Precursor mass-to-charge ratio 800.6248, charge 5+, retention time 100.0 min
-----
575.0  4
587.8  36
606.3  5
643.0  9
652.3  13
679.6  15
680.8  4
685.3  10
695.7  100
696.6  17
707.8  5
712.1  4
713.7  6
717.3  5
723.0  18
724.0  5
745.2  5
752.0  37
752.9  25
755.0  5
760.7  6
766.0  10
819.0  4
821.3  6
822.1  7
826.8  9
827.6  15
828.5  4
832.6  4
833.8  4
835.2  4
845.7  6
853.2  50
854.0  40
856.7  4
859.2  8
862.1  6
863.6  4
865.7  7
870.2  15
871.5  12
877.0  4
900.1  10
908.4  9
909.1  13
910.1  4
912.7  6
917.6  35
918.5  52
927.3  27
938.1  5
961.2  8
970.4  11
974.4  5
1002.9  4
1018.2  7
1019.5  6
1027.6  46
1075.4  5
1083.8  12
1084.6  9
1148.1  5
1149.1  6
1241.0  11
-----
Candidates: {"DFAKKLEAKSQLESYISNIETTISEPNVMMKLKRG": "probable, 90%"}
Monoisotopic mass: 3998.0857 Da
Mass error: +0.5 ppm
Explained intensity: 49%
Cleavages seen: 11 of 34
Protein's organism: Schizosaccharomyces pombe
Measured neutral mass: 3998.088 Da
Ions assigned: 587.8 [y10²⁺]; 685.3 [b6-H2O or b18³⁺]; 695.7 [y12²⁺]; 723.0 [b19³⁺]; 752.0 [y13²⁺]; 766.0 [b20³⁺]; 832.6 [b7]; 853.2 [y15²⁺]; 863.6 [y7]; 870.2 [b15²⁺]; 900.1 [b24³⁺]; 917.6 [y16²⁺]; 918.5 [y24³⁺]; 961.2 [b17-H2O²⁺ or y25³⁺]; 970.4 [b17²⁺]; 1083.8 [b19²⁺]; 1148.1 [b20²⁺]

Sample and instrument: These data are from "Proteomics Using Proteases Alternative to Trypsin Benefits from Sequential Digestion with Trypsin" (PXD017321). The sample was prepared from Schizosaccharomyces pombe OY26. Conditions of this sample: strain: oy26; material: whole cell lysate; extract: in-gel digest with AspN. Protease used: Asp-N. Fragmentation by CID; spectra measured on LTQ Orbitrap Elite. Fragment masses are of low resolution, good to about 0.5 m/z.